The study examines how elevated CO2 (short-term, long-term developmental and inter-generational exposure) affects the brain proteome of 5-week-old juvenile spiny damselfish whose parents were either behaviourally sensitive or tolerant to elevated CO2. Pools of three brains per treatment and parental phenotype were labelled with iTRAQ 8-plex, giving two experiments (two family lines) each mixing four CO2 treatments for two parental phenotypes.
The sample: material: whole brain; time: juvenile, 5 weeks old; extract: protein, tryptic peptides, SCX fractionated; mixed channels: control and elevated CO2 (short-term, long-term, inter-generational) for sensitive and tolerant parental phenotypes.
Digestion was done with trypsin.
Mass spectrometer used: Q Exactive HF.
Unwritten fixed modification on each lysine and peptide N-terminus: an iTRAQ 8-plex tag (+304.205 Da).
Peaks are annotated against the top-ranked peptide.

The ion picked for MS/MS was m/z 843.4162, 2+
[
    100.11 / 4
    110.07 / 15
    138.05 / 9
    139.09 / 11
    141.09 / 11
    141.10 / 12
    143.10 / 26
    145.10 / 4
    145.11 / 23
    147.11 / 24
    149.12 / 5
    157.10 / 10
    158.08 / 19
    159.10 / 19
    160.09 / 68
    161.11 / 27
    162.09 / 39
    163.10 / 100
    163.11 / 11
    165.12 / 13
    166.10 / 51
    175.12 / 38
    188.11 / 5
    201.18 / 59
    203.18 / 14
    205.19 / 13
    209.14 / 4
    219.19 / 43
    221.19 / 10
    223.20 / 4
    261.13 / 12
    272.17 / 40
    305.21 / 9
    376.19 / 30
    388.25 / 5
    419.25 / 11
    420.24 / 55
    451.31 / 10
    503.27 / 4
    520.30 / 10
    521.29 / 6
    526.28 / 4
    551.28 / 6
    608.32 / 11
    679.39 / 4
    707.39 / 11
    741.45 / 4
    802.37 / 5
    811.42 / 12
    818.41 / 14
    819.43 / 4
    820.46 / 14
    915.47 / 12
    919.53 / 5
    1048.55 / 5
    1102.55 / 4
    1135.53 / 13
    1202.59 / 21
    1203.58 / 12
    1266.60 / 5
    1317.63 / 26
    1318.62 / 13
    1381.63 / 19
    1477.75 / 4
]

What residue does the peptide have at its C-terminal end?
Arginine, i.e. R.

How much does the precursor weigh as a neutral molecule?
Mass (neutral) 1684.818 Da, computed as (m/z − 1.00728) × 2.

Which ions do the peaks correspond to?
175.12 y1, 376.19 y3, 420.24 b1, 503.27 b2-H2O, 521.29 b2, 608.32 b3, 679.39 a4, 707.39 b4, 802.37 y7-CH4SO, 811.42 parent-CH4SO²⁺, 820.46 b5, 919.53 b6, 1202.59 y11-CH4SO, 1266.60 y11

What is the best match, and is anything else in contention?
DTSVIVEM(+15.99)DNSR
Confidence in the match: 99%

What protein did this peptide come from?
Keratin 5 (A0A3Q1HRK5), residues 302 to 313 (not unique: other genes encoding it, 3).

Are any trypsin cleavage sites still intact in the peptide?
Zero missed sites.